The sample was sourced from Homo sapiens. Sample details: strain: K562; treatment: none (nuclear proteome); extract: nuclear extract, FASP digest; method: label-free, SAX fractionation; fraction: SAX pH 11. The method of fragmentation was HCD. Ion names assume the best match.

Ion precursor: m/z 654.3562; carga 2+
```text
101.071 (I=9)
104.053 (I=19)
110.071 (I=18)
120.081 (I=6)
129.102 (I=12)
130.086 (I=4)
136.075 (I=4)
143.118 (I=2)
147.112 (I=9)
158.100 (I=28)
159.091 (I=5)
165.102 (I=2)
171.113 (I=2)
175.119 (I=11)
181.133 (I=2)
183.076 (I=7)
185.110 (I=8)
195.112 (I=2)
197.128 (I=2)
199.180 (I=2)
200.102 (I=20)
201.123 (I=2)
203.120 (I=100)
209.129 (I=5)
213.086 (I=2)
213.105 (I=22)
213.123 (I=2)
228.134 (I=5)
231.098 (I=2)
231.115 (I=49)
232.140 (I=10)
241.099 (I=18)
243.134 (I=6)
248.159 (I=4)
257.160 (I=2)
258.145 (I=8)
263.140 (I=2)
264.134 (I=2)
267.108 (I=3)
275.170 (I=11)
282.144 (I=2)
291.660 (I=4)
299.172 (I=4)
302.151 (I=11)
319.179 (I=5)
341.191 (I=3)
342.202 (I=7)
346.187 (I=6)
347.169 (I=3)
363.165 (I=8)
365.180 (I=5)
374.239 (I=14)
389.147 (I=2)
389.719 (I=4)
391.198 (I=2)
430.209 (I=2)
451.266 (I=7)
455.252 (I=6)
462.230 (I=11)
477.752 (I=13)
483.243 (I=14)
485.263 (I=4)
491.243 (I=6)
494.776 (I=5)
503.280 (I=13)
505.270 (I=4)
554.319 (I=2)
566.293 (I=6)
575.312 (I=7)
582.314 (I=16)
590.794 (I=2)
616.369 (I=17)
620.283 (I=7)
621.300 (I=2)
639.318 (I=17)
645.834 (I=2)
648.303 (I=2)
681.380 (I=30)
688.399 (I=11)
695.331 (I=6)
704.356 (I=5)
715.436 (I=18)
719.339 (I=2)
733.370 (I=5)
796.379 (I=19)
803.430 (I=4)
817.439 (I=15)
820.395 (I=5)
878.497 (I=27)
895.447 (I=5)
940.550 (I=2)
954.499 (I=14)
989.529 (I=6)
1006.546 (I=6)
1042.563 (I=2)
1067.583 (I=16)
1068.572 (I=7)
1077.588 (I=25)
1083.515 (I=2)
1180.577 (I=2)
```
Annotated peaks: 147.112 y1 +K, 275.170 y2 +Q, 374.239 y3 +V, 503.280 y4 +E, 616.369 y5 +L, 715.436 y6 +V, 878.497 y7 +Y, 1006.546 y8 +Q, 1077.588 y9 +A, 231.115 b2 +MV, 302.151 b3 +A, 430.209 b4 +Q, 129.102 y1-18, 130.086 y1-17, 257.160 y2-18, 258.145 y2-17, 485.263 y4-18, 989.529 y8-17, 494.776 y8-18^2+, 213.105 b2-18, 203.120 a2, 645.834 prec-17^2+, 143.118 internal VA-28, 171.113 internal VA, 200.102 internal AQ, 228.134 internal VQ, 243.134 internal LE, 299.172 internal VAQ, 342.202 internal VLE, 363.165 internal AQY, 391.198 internal QYV, 462.230 internal VAQY, 101.071 Imm-Q, 104.053 Imm-M, 136.075 Imm-Y
Rank 1: MVAQYVLEVQK - high, 99%
Elemental formula: C59H98N14O17S
Theoretical neutral mass: 1306.6955 Da
Mass error: +1.8 ppm
Cleavages seen: 9 of 10
Protein: Unhealthy ribosome biogenesis protein 2 homolog (URB2, Q14146)
Protein positions: 1449-1459
Taxon: Homo sapiens